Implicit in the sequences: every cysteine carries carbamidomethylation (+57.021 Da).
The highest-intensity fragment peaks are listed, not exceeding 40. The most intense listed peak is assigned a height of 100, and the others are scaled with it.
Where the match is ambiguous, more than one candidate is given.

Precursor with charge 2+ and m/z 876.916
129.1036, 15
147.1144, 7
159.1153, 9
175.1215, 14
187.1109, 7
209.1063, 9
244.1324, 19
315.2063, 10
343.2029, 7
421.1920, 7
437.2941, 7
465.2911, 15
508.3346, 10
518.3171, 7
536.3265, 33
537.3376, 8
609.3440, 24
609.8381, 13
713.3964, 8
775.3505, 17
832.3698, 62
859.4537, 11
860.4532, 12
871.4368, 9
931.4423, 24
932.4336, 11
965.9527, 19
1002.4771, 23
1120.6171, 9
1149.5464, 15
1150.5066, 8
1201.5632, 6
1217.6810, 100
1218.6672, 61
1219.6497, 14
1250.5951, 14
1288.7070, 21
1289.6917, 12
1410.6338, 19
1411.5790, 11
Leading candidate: SVGVCTFAVGPEQGGCK
Confidence: very high, 99%
Elemental formula: C73H117N21O25S2
Explained intensity: 36%
Backbone bonds with an ion: 11 of 16
Protein match: Cation-independent mannose-6-phosphate receptor (IGF2R, P11717)
Location: 1835-1851
Organism: Homo sapiens
Observed mass: 1751.817 Da
Specificity: one end was not made by the enzyme
Stretches of unproven order: S1-V2, P11-Q13, G14-C16
Peak labels:
832.3698	y8
931.4423	y9
1002.4771	y10
244.1324	b3
1410.6338	y13
775.3505	y7
129.1036	y1-H2O
1149.5464	y11
1250.5951	y12
315.2063	a4
159.1153	a2
147.1144	y1
421.1920	y4
187.1109	b2
343.2029	b4

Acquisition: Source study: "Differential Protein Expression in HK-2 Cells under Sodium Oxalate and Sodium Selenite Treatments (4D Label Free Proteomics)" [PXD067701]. The sample originates from Homo sapiens. Sample details: strain: HK-2; material: cells. Digestion enzyme: trypsin. Acquisition: HCD on Q Exactive.